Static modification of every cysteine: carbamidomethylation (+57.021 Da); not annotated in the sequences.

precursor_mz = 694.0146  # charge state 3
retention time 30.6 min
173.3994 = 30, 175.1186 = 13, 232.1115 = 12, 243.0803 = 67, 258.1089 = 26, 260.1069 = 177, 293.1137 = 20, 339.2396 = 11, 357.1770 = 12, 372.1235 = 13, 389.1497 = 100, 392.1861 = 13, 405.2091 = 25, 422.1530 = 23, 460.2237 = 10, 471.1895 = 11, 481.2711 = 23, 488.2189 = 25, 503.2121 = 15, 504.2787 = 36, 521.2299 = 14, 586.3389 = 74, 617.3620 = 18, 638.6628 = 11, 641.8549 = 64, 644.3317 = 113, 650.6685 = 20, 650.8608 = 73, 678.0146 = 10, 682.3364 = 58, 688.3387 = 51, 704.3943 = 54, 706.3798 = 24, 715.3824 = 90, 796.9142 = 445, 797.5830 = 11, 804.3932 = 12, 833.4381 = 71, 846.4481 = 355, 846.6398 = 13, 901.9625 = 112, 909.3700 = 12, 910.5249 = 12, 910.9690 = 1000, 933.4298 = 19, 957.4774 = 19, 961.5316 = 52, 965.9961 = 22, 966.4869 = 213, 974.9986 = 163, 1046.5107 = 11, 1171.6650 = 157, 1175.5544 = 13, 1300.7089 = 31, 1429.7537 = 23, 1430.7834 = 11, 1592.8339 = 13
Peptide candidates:
* MQEVYQ[Deamidated]EPIKESLVTER (0.99)
PTMs: deamidation on Q6
Molecular formula: C90H146N22O32S
Calculated mass: 2079.0194 Da
Precursor error: +1.2 ppm
Bond coverage: 14 of 16
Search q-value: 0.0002
Measured neutral mass: 2079.022 Da
Order not shown by the fragments: P8-I9, T15-E16
Matched peaks: y1 at 175.1186, a2 at 232.1115, b2-17 at 243.0803, internal-QE at 258.1089, b2 at 260.1069, internal-YQ[Deamidated] at 293.1137, internal-PIK at 339.2396, internal-QEV at 357.1770, b3-17 at 372.1235, b3 at 389.1497, y3 at 405.2091, a4 at 460.2237, b4-17 at 471.1895, y8^2+ at 481.2711, b4 at 488.2189, y4 at 504.2787, y10^2+ at 586.3389, y5 at 617.3620, y11-18^2+ at 641.8549, y11^2+ at 650.8608, p-17^3+ at 688.3387, y6 at 704.3943, y12-18^2+ at 706.3798, y12^2+ at 715.3824, y13^2+ at 796.9142, y7 at 833.4381, y14^2+ at 846.4481, y15-18^2+ at 901.9625, b7 at 909.3700, y15^2+ at 910.9690, y8 at 961.5316, y16-18^2+ at 965.9961, y16-17^2+ at 966.4869, y16^2+ at 974.9986, y10 at 1171.6650, y11 at 1300.7089, y12 at 1429.7537, y13 at 1592.8339

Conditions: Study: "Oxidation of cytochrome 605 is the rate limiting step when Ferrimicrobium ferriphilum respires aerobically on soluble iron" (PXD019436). The analysed material came from Ferrimicrobium acidiphilum DSM 19497. Experimental condition: run type: fraction series; strain: DSM 19497; material: cells; fraction: basic reverse phase fraction 05. Cleavage enzyme: trypsin. MS2 spectra: HCD, acquired on Orbitrap Fusion.